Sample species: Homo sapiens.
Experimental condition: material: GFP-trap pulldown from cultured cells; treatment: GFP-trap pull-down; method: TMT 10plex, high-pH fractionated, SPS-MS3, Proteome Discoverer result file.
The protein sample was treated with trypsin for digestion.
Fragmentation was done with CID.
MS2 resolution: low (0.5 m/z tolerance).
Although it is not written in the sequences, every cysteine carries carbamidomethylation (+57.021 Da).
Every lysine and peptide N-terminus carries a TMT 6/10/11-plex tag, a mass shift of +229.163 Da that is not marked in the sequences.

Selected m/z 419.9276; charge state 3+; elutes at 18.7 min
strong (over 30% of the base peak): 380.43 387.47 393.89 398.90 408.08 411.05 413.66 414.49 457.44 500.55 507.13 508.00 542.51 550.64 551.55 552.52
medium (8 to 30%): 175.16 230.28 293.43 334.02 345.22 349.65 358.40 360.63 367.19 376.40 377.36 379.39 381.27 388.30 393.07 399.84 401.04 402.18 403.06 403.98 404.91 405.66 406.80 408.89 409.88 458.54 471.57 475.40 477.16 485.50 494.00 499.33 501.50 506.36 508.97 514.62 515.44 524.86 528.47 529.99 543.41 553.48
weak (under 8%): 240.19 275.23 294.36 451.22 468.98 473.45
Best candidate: DGKPLNR
Confidence: 0.85
Also possible: none
Mods: only the fixed ones
Monoisotopic mass: 1256.7607 Da
Organism: Homo sapiens
Measured neutral mass: 1256.761 Da
Ion assignments: 175.16 -> y1, 345.22 -> b1, 380.43 -> b3(2+), 402.18 -> y3 or b2, 457.44 -> y6(2+), 485.50 -> b5(2+), 499.33 -> y4, 542.51 -> b6(2+)